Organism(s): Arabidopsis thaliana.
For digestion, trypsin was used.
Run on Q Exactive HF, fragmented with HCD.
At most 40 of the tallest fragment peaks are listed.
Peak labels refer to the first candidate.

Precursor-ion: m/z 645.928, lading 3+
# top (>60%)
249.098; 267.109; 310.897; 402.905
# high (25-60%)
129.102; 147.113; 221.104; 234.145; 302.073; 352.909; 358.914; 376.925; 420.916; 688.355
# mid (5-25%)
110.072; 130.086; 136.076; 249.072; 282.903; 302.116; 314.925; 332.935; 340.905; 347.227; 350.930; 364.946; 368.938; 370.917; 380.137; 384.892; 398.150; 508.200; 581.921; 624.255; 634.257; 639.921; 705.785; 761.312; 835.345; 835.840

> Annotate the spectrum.
110.07	Imm-H
129.10	y(1)-H2O
130.09	y(1)-NH3
136.08	Imm-Y
147.11	y(1)
234.15	y(2)
249.10	b(2)-H2O
267.11	b(2)
347.23	y(3)
380.14	b(3)-H2O
398.15	b(3)
508.20	b(4)-H2O
624.26	y(10)^2+
639.92	precursor-H2O^3+
688.36	y(6)
705.79	y(11)^2+
835.35	y(13)^2+

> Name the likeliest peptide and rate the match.
EHMQYC(+57.02)M(+15.99)DHPDEISK
Chance of being right: 99%

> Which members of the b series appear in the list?
b2 and b3.

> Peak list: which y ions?
y1, y2, y3, y6, y10, y11 and y13.